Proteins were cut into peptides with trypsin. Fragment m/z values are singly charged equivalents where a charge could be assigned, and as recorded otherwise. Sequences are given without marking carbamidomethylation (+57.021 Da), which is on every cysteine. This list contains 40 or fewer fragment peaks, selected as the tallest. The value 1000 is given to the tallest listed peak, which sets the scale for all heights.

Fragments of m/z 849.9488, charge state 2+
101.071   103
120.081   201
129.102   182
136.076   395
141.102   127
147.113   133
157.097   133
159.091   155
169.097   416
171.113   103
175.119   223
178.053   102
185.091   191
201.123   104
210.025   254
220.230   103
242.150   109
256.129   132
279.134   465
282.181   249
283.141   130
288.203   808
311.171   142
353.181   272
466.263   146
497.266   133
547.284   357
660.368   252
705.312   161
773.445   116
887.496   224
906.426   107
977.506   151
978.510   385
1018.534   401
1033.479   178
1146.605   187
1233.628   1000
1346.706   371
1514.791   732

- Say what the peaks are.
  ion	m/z
y1	175.119
y2	288.203
y5	547.284
y6	660.368
y7	773.445
y8	887.496
y9	1018.534
y10	1146.605
y11	1233.628
y12	1346.706
y14	1514.791
b2	185.091
b4	353.181
b5	466.263
a2	157.097
internal-PA-CO	141.102
internal-PA	169.097
internal-LS	201.123
internal-SPA	256.129
internal-PAL	282.181
immonium Q	101.071

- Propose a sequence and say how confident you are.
  PSPALSQMNLLSGDIR [0.99]

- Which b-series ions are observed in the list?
  b2, b4 and b5.

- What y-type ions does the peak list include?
  y1, y2, y5, y6, y7, y8, y9, y10, y11, y12 and y14.

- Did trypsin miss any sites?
  No, none.